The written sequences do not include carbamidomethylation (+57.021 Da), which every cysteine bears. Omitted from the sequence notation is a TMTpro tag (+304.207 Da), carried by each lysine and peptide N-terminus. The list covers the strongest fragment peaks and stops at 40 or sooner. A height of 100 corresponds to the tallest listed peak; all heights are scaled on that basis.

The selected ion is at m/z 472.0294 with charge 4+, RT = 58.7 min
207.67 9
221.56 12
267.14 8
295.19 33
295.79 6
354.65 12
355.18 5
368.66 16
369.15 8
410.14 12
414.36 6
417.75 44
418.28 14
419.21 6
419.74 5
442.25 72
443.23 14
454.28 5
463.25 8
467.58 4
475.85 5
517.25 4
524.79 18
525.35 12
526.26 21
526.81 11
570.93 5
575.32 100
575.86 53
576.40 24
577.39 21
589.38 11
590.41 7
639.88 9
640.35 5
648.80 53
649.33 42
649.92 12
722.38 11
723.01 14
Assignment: HFFTVDQVKR
Probability correct: 99%
Elemental formula: C75[13C]14H139N19[15N]4O21
Monoisotopic mass: 1884.0867 Da
Error: +1.0 ppm
Intensity explained: 58%
Bonds covered: 5 of 9
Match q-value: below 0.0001
Measured neutral mass: 1884.088 Da
Order taken from the database: V5-D6, Q7-R10
Fragment assignments:
207.67 9 none
221.56 12 b1 2+
267.14 8 none
295.19 33 b2 2+
295.79 6 none
354.65 12 none
355.18 5 none
368.66 16 b3 2+
369.15 8 none
410.14 12 none
414.36 6 a1
417.75 44 y4 2+
418.28 14 none
419.21 6 none
419.74 5 none
442.25 72 b1
443.23 14 b1 isotope
454.28 5 none
463.25 8 none
467.58 4 precursor-H2O 4+
475.85 5 none
517.25 4 b6-H2O 2+
524.79 18 y6 2+
525.35 12 none
526.26 21 b6 2+
526.81 11 none
570.93 5 none
575.32 100 y7 2+
575.86 53 none
576.40 24 none
577.39 21 none
589.38 11 b2
590.41 7 none
639.88 9 b8 2+ or y8-H2O 2+
640.35 5 none
648.80 53 y8 2+
649.33 42 none
649.92 12 none
722.38 11 y9 2+
723.01 14 none

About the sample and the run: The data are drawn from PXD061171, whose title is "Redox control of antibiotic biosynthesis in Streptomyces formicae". The material is from Streptomyces formicae. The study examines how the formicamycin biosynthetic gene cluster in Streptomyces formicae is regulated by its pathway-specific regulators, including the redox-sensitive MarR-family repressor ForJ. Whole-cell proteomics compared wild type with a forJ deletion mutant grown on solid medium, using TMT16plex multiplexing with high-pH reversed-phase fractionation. Sample conditions: material: whole-cell biomass; medium: SFM agar; time: 5 days growth. The digesting enzyme was trypsin. Mass spectrometer Orbitrap Eclipse, fragmentation CID. MS2 resolution: low (0.5 m/z tolerance).